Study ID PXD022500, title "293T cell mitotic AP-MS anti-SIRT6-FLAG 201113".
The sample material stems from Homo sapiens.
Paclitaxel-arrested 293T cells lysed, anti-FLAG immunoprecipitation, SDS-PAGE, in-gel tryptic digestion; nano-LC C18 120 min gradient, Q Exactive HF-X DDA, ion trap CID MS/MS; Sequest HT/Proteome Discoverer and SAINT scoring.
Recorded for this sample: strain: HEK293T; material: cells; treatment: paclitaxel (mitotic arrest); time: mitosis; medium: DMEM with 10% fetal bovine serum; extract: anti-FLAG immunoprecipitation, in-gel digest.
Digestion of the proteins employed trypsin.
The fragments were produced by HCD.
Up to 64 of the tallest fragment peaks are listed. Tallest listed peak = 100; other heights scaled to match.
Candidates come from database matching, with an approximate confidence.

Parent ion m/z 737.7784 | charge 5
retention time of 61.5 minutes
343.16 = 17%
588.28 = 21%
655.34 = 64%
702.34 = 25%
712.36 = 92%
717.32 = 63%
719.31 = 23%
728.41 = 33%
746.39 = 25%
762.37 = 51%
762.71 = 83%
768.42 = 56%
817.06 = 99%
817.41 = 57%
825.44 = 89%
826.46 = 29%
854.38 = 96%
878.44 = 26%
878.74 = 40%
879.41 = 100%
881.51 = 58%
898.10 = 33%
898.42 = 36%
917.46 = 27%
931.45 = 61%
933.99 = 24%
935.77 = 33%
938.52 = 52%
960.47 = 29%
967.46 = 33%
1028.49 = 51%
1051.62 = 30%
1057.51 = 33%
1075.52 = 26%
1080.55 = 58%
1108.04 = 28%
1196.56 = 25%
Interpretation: K[Carbamidomethyl]VSPNELILGWYATGHDITEHSVLIHEYYSR
Chance of being right: 10%
Next best: [Carbamidomethyl]-KVSPNELILGWYATGHDITEHSVLIHEYYSR 10%; KVSPNELILGWYATGH[Carbamidomethyl]DITEHSVLIHEYYSR 5%; none of these 75%
Too few site-determining ions to place the modification firmly.
Neutral mass: 3683.856 Da
Assignments for the leading candidate:
588.28 y4
702.34 y11++
712.36 b6
717.32 y5
817.41 y13++
825.44 b7
854.38 y6
878.74 y22+++
931.45 y15++
938.52 b8
967.46 y7
1028.49 y17++
1051.62 b9
1080.55 y8